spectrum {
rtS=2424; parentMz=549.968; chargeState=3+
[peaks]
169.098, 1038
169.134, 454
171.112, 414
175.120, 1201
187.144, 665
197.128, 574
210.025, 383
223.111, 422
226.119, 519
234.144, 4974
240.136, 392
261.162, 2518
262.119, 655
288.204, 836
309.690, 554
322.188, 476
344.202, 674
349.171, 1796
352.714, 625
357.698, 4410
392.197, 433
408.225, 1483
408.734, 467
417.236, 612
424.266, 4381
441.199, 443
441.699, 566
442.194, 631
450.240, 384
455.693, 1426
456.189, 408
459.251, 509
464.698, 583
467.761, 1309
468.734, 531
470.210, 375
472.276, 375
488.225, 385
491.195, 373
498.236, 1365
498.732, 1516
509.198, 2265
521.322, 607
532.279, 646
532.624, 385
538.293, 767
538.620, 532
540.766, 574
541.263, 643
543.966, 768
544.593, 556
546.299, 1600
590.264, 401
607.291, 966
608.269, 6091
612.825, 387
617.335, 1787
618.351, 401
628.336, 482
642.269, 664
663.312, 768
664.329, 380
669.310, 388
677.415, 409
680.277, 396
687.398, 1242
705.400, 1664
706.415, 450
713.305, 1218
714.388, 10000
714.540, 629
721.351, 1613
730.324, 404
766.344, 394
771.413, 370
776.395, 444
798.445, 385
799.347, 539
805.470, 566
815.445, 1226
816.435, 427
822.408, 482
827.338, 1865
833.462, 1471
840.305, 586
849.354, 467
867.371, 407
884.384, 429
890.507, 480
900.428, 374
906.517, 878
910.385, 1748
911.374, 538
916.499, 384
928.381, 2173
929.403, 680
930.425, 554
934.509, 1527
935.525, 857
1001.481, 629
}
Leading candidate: RPVAPPSQTPAGNLSR [near certain, 99%]
Elemental formula: C70H118N24O22; Intensity explained: 42%; Observed mass: 1646.882 Da
Fragment ions:
ion	m/z
y1	175.120
int(PAG)	226.119
b5++	261.162
b6++	309.690
b7-H2O++	344.202
y7++	357.698
y8++	408.225
b8++	417.236
b4	424.266
b9-NH3++	459.251
b9++	467.761
b5	521.322
precursor-H2O+++	543.966
y5	546.299
y12++	612.825
y6	617.335
b13-H2O++	628.336
b7-H2O	687.398
b7	705.400
y7	714.388
a8	805.470
y8	815.445
b8-NH3	816.435
b8	833.462
a9	906.517
b9-H2O	916.499
b9	934.509

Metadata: The sample was sourced from Cricetulus griseus. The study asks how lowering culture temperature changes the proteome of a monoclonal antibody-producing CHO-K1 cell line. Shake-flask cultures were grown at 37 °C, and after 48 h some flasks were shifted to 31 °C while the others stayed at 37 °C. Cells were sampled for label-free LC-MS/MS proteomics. Conditions of this sample: strain: CHO-K1 (monoclonal antibody producing); material: cells; medium: SFM-II; treatment: 37 °C (no shift). Proteolysis was carried out with trypsin. Instrument: Orbitrap Eclipse (fragmentation by HCD).